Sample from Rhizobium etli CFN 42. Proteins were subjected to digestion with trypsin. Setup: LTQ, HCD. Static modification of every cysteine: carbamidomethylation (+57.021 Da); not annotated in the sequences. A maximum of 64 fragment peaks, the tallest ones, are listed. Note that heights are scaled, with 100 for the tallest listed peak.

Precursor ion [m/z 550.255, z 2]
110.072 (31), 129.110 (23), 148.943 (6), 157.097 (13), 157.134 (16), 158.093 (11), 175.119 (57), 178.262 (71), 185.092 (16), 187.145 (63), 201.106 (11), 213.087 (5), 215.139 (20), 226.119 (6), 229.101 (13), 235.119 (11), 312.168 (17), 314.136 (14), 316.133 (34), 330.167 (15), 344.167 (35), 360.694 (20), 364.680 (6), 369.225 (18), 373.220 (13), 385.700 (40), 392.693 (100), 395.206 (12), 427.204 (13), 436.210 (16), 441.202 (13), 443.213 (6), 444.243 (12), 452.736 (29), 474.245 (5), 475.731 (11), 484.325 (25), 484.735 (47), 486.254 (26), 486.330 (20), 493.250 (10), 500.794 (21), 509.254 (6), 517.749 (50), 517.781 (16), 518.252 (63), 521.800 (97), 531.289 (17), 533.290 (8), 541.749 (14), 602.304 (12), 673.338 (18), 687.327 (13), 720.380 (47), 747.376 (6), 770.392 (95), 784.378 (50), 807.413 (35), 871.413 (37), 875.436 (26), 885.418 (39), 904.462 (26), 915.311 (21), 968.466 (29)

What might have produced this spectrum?
1. MPSPHEVM(ox)R | almost certain

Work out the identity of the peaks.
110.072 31 immonium H
129.110 23 unknown
148.943 6 unknown
157.097 13 unknown
157.134 16 unknown
158.093 11 y1-NH3
175.119 57 y1
178.262 71 unknown
185.092 16 unknown
187.145 63 unknown
201.106 11 a2
213.087 5 unknown
215.139 20 unknown
226.119 6 unknown
229.101 13 b2
235.119 11 unknown
312.168 17 y5-CH4SO++
314.136 14 unknown
316.133 34 b3
330.167 15 unknown
344.167 35 y5++
360.694 20 y6-CH4SO++
364.680 6 unknown
369.225 18 unknown
373.220 13 unknown
385.700 40 unknown
392.693 100 y6++
395.206 12 unknown
427.204 13 y7-H2O++
436.210 16 y7++
441.202 13 unknown
443.213 6 unknown
444.243 12 unknown
452.736 29 y8-CH4SO++
474.245 5 unknown
475.731 11 y8-H2O++
484.325 25 unknown
484.735 47 y8++
486.254 26 unknown
486.330 20 unknown
493.250 10 unknown
500.794 21 unknown
509.254 6 unknown
517.749 50 unknown
517.781 16 unknown
518.252 63 unknown
521.800 97 unknown
531.289 17 unknown
533.290 8 unknown
541.749 14 unknown
602.304 12 unknown
673.338 18 unknown
687.327 13 y5
720.380 47 y6-CH4SO
747.376 6 unknown
770.392 95 unknown
784.378 50 y6
807.413 35 y7-CH4SO
871.413 37 y7
875.436 26 unknown
885.418 39 unknown
904.462 26 y8-CH4SO
915.311 21 unknown
968.466 29 y8
Probable second peptide in the scan: TLDPAQNNAR [z=2] - 215.139 b2, 330.167 b3, 474.245 y4, 602.304 y5, 673.338 y6, 770.392 y7, 885.418 y8